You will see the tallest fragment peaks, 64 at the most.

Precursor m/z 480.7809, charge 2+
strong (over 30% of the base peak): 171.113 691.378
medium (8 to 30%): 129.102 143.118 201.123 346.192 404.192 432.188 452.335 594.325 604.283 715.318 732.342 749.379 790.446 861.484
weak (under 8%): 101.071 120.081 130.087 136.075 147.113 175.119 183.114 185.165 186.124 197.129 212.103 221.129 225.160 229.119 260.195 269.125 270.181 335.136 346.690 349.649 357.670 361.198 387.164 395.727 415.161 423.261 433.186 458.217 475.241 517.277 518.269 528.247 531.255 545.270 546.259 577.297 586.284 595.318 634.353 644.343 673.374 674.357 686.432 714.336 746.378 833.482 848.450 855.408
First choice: VAVPNGYIK (99%)
Modifications: none
Monoisotopic mass: 959.5440 Da
Mass error: +3.4 ppm
Intensity explained: 60%
Backbone bonds with an ion: 7 of 8
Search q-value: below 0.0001
From protein: Methionyl-tRNA formyltransferase (fmt, F0REI1)
Protein's organism: Cellulophaga lytica
Residues the ladder does not order: N5-G6
Assignments: y1-18 (129.102) | y1-17 (130.087) | imm(Y) (136.075) | a2 (143.118) | y1 (147.113) | b2 (171.113) | internal-VP (197.129) | internal-PN (212.103) | y2 (260.195) | internal-PNG (269.125) | b3 (270.181) | internal-NGY (335.136) | y6^2 (346.192) | y7^2 (395.727) | y3 (423.261) | internal-PNGY (432.188) | internal-PNGYI (545.270) | y5-17 (577.297) | y5 (594.325) | y6-17 (674.357) | y6 (691.378) | y7 (790.446) | y8 (861.484)

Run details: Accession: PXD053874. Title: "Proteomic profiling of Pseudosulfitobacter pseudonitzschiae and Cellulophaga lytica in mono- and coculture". Organisms in this study: Cellulophaga lytica and Pseudosulfitobacter pseudonitzschiae. Sample details: material: cells from agar colonies; medium: RMAR agar (1.2% agar). The proteins were cleaved with trypsin. Fragmentation was carried out by HCD, with Orbitrap Exploris 480 as the instrument.